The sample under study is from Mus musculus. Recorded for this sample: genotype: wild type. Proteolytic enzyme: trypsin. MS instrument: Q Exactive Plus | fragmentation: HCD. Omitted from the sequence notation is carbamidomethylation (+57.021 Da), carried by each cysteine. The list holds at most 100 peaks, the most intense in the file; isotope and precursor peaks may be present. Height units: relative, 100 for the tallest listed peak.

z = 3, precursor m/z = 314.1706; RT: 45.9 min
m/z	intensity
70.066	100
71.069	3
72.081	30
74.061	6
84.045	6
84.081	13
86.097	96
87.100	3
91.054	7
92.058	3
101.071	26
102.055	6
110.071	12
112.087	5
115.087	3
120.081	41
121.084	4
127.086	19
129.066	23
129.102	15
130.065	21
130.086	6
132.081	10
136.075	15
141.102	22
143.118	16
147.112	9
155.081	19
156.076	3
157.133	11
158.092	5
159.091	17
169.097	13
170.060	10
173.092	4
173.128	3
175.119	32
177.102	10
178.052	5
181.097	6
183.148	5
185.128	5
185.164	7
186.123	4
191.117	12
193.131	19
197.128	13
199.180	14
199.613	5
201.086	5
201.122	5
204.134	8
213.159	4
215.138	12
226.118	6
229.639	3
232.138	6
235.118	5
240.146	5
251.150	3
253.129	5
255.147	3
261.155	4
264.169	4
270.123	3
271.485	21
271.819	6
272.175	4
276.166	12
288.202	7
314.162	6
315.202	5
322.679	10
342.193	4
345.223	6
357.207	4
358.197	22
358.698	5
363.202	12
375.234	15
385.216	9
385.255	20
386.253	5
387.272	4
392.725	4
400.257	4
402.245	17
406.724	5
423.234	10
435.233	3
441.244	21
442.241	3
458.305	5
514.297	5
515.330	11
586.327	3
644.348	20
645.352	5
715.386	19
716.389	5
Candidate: AGPSWGLPR (confidence 65%); else none of these (confidence 35%)
Precursor neutral mass: 939.490 Da
Peak annotations: 70.07 -> imm P, 71.07 -> imm P 13C, 86.10 -> imm L/I, 87.10 -> imm L/I 13C, 101.07 -> a2, 112.09 -> imm R-NH3, 129.07 -> b2, 158.09 -> y1-NH3, 159.09 -> imm W, 175.12 -> y1, 193.13 -> y3++, 226.12 -> b3, 255.15 -> y2-NH3, 271.49 -> y7+++, 271.82 -> y7+++ 13C, 272.18 -> y2, 358.20 -> y6++, 358.70 -> y6++ 13C, 385.26 -> y3, 406.72 -> y7++, 435.23 -> y8++, 715.39 -> y6, 716.39 -> y6 13C